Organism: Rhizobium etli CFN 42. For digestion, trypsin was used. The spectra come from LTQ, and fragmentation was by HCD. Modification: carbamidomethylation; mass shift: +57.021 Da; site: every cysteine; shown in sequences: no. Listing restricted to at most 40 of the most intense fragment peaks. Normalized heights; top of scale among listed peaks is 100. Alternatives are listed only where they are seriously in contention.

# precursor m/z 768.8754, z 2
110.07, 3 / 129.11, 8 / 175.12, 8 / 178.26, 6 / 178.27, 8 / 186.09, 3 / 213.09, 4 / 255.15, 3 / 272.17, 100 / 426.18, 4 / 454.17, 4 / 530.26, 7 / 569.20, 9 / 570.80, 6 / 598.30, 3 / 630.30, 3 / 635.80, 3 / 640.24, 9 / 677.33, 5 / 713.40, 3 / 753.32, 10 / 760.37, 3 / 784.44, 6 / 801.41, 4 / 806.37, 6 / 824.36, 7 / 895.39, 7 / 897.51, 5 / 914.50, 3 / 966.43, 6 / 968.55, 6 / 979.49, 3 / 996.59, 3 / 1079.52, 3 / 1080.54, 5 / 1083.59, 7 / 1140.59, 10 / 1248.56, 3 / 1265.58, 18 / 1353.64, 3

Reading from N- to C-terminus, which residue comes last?
Arginine, symbol R.

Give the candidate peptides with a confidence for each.
#1 SDNHDALAAALADPR - high, 99%

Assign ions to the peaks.
175.12 is y1+ +R, 272.17 is y2+ +P, 713.40 is y7+, 784.44 is y8+ +A, 897.51 is y9+ +L, 968.55 is y10+ +A, 1083.59 is y11+ +D, 454.17 is b4+, 569.20 is b5+ +D, 640.24 is b6+ +A, 753.32 is b7+ +L, 824.36 is b8+ +A, 895.39 is b9+ +A, 966.43 is b10+ +A, 1079.52 is b11+ +L, 1265.58 is b13+ +AD, 255.15 is y2-NH3+, 1248.56 is b13-NH3+, 426.18 is a4+, 760.37 is p-NH3++, 213.09 is int(DP), 110.07 is immonium H